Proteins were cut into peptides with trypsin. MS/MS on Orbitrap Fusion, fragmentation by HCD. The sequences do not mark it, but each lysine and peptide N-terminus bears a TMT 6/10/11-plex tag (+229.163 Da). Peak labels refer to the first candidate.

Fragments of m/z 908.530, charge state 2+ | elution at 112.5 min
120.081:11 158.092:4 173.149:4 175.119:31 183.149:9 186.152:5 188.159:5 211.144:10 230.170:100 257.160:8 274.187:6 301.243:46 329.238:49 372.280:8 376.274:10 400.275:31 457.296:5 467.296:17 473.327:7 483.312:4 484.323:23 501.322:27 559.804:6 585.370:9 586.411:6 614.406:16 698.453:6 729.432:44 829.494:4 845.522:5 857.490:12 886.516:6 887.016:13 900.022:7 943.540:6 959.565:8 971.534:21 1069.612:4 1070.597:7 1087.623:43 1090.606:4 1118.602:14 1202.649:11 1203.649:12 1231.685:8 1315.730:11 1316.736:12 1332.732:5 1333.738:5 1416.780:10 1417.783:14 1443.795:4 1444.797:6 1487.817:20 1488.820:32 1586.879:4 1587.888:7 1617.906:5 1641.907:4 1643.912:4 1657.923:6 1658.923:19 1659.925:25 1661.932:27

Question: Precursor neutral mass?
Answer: M = (m/z − 1.00728) × 2 = 1815.045 Da.

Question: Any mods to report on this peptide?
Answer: Nope.

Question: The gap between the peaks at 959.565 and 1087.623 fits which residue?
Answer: That is a gap of 128.058, so it matches glutamine (Q) (residue mass 128.059).

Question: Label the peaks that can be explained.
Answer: {"y1": 175.119, "y2": 274.187, "y4": 484.323, "y5": 585.370, "y6": 698.453, "y7": 845.522, "y8": 959.565, "y9": 1087.623, "y10": 1202.649, "y11": 1315.730, "y12": 1416.780, "y13": 1487.817, "b1": 329.238, "b2": 400.275, "b3": 501.322, "b4": 614.406, "b5": 729.432, "b6": 857.490, "b7": 971.534, "b8": 1118.602, "b9": 1231.685, "b10": 1332.732, "y1-NH3": 158.092, "y2-NH3": 257.160, "y4-NH3": 467.296, "y9-H2O": 1069.612, "y9-NH3": 1070.597, "b3-H2O": 483.312, "a1": 301.243, "a2": 372.280, "a3": 473.327, "a4": 586.411, "a6": 829.494, "a7": 943.540, "a8": 1090.606, "precursor-NH3++": 900.022, "internal-PI-CO": 183.149, "internal-PI": 211.144, "imm F": 120.081, "cleaved tag": 230.170, "y10 isotope": 1203.649, "y11 isotope": 1316.736, "b10 isotope": 1333.738, "y12 isotope": 1417.783, "y13 isotope": 1488.820}

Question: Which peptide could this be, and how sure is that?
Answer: VATLDQNFLTPIVR (prob. 0.99)

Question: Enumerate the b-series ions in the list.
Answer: b1, b2, b3, b4, b5, b6, b7, b8, b9 and b10.

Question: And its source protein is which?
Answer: Acyltransferase (Dmel\CG1941, Q7JYK2), residues 145 to 158.

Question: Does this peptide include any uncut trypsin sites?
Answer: None.

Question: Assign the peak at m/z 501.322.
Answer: Ion b3 is the peak at m/z 501.322: the first 3 residues (VAT), charge 1+.